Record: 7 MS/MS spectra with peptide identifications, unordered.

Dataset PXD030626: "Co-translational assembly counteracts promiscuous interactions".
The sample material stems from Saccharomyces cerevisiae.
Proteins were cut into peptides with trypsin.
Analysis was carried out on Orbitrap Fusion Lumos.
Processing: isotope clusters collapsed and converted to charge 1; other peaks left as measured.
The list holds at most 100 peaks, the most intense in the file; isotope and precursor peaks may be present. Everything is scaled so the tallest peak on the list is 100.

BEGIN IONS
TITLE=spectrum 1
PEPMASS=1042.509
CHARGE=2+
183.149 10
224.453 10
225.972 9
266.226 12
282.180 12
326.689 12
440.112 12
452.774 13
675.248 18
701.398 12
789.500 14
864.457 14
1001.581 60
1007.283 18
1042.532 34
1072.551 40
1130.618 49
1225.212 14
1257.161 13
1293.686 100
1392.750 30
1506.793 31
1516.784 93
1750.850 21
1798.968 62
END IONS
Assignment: WFDENVYEPDQFLILR
Assignment confidence: 90%
Ion assignments: 675.25 = b5-NH3, 789.50 = y6, 1001.58 = y8, 1130.62 = y9, 1293.69 = y10, 1392.75 = y11, 1506.79 = y12, 1750.85 = y14

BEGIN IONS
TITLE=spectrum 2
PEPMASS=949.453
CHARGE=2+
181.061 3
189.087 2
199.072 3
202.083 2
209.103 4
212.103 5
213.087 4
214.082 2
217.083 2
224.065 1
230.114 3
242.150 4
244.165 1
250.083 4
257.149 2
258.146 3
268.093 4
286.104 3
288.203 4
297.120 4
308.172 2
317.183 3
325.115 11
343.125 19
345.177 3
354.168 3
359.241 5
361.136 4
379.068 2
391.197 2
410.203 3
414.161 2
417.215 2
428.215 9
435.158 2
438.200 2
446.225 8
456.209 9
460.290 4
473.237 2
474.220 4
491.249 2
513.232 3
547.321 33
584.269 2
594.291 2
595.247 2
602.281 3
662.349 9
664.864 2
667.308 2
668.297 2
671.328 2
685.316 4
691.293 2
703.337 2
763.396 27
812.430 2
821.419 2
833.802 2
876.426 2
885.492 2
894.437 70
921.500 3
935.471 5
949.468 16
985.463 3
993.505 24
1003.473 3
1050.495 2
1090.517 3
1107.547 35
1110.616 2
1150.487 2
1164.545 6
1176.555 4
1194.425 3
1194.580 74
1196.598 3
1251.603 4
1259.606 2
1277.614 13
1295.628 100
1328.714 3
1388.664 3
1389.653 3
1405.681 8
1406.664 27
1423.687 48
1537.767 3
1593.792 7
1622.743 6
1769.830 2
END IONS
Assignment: ESSGLQTSNVMTDSTAIR selected as M+1
Assignment confidence: 90%
Ion assignments: 189.09 = a2, 199.07 = b2-H2O, 202.08 = internal SN, 212.10 = internal QT-H2O, 217.08 = b2, 230.11 = internal QT, 242.15 = internal LQ, 258.15 = internal SGL, 286.10 = b3-H2O, 288.20 = y2, 343.13 = b4-H2O, 345.18 = internal SSGL, 359.24 = y3, 361.14 = b4, 435.16 = internal MTDS, 446.23 = a5, 456.21 = b5-H2O, 460.29 = y4, 474.22 = b5, 547.32 = y5, 584.27 = b6-H2O, 602.28 = b6, 662.35 = y6, 685.32 = b7-H2O, 763.40 = y7, 876.43 = y8-H2O, 894.44 = y8, 985.46 = b10-H2O, 993.51 = y9, 1003.47 = b10, 1090.52 = y10-NH3, 1107.55 = y10, 1194.58 = y11, 1277.61 = y12-H2O, 1295.63 = y12, 1405.68 = y13-H2O, 1406.66 = y13-NH3, 1423.69 = y13, 1593.79 = y15

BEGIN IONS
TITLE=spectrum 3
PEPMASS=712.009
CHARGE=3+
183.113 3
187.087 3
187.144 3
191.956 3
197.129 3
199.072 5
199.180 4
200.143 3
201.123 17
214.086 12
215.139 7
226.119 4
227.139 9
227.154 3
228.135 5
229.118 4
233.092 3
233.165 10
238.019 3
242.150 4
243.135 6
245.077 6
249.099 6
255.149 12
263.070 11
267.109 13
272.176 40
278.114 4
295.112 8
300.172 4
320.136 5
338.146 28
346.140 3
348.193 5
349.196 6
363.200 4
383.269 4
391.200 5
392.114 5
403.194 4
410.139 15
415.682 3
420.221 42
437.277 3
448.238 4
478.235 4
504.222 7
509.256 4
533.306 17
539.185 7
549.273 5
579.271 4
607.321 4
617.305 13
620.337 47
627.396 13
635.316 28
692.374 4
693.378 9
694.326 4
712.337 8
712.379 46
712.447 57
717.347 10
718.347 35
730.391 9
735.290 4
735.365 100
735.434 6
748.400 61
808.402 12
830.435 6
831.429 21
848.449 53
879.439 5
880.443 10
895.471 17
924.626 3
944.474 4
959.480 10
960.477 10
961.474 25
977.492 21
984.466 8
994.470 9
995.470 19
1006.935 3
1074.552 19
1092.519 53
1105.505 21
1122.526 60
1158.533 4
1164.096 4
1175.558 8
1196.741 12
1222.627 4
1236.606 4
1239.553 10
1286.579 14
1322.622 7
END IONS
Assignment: EHAPSIIFM[+15.9949]DEIDSIGSTR
Assignment confidence: 99%
Ion assignments: 183.11 = internal SI-H2O, 201.12 = internal SI, 215.14 = internal EI-CO, 229.12 = internal ID, 243.14 = internal EI, 245.08 = internal DE, 249.10 = b2-H2O, 263.07 = internal M[+15.9949]D, 267.11 = b2, 295.11 = internal FM[+15.9949], 320.14 = b3-H2O, 338.15 = b3, 363.20 = y3, 392.11 = internal M[+15.9949]DE, 403.19 = y4-NH3, 410.14 = internal FM[+15.9949]D, 420.22 = y4, 448.24 = b8++, 504.22 = b5-H2O, 533.31 = y5, 539.19 = internal FM[+15.9949]DE, 579.27 = b10++, 607.32 = a6, 617.31 = b6-H2O, 620.34 = y6, 635.32 = b6, 717.35 = y7-H2O, 730.39 = b7-H2O, 735.37 = y7, 748.40 = b7, 830.44 = y8-H2O, 831.43 = y8-NH3, 848.45 = y8, 895.47 = b8, 959.48 = y9-H2O, 960.48 = y9-H2O iso1, 977.49 = y9, 994.47 = y18-NH3++, 1092.52 = y10, 1175.56 = y11-CH4SO, 1239.55 = y11, 1286.58 = b11, 1322.62 = y12-CH4SO

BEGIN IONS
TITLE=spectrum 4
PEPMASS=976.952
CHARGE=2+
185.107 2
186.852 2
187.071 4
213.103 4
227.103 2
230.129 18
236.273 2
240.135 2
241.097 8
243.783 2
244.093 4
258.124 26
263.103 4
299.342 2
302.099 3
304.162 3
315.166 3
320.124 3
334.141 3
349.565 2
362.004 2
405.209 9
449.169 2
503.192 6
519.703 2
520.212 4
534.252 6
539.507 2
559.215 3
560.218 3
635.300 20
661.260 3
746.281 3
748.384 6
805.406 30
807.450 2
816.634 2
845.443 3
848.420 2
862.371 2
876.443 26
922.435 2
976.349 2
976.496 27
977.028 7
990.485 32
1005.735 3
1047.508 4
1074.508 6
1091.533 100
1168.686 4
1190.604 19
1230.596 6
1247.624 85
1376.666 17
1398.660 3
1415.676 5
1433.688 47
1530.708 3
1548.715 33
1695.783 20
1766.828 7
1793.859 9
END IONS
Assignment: WAFDGEGVTNAGITETER
Assignment confidence: 99%
Ion assignments: 187.07 = internal GE, 230.13 = a2, 244.09 = internal GEG, 258.12 = b2, 263.10 = internal FD, 302.10 = internal DGE, 304.16 = y2, 315.17 = internal VTN, 320.12 = internal FDG, 334.14 = internal AFD, 405.21 = y3, 449.17 = internal FDGE, 534.25 = y4, 635.30 = y5, 748.38 = y6, 805.41 = y7, 862.37 = b8, 876.44 = y8, 990.49 = y9, 1074.51 = y10-NH3, 1091.53 = y10, 1190.60 = y11, 1230.60 = y12-NH3, 1247.62 = y12, 1376.67 = y13, 1415.68 = y14-H2O, 1433.69 = y14, 1695.78 = y16, 1766.83 = y17

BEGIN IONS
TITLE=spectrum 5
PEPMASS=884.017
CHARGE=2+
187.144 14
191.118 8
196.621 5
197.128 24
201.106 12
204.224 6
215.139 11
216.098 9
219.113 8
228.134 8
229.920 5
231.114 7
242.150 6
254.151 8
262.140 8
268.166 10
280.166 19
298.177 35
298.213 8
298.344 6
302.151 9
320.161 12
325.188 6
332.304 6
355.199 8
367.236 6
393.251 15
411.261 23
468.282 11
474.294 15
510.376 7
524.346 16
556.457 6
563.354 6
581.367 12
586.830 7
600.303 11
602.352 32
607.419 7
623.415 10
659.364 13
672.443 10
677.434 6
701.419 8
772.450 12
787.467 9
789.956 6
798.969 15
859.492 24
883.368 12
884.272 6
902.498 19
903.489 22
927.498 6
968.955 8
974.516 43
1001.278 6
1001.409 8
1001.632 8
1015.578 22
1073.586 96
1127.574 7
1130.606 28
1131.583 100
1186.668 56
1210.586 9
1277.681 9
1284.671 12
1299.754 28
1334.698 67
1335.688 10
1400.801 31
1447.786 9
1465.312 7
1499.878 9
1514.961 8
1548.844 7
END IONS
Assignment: GIPVTLIVDSAVGAVIDK
Assignment confidence: 99%
Ion assignments: 228.13 = internal AVG, 262.14 = y2, 268.17 = b3, 280.17 = internal PVT-H2O, 298.18 = internal PVT, 367.24 = b4, 411.26 = internal IPVT, 468.28 = b5, 474.29 = y4, 524.35 = internal PVTLI, 563.35 = b6-H2O, 581.37 = b6, 602.35 = y6, 623.42 = internal PVTLIV, 701.42 = y7, 789.96 = y16-H2O++, 798.97 = y16++, 859.49 = y9, 974.52 = y10, 1073.59 = y11, 1186.67 = y12, 1299.75 = y13, 1400.80 = y14, 1499.88 = y15

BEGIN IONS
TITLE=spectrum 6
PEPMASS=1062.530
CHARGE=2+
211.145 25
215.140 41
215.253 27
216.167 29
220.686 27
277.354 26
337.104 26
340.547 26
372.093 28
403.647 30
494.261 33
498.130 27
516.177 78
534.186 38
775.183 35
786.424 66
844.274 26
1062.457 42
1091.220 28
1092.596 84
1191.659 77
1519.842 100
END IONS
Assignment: [+42.0106]-MDSTGASQIVSALDVIYSPK
Assignment confidence: 90%
Ion assignments: 494.26 = y4, 516.18 = b5-H2O, 534.19 = b5, 1092.60 = y10, 1191.66 = y11, 1519.84 = y14

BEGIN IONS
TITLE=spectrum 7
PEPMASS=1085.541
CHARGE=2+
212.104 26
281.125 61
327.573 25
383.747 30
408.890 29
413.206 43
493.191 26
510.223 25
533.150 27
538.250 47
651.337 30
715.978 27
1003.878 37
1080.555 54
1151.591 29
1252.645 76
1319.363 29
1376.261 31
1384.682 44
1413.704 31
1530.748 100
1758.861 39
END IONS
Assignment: NPSIDLFMTALQSTLDFEK
Assignment confidence: 90%
Ion assignments: 212.10 = b2, 281.13 = b3-H2O, 413.21 = internal PSID, 510.22 = b5-NH3, 538.25 = y4, 651.34 = y5, 1080.56 = y9, 1151.59 = y10, 1252.65 = y11, 1530.75 = y13, 1758.86 = y15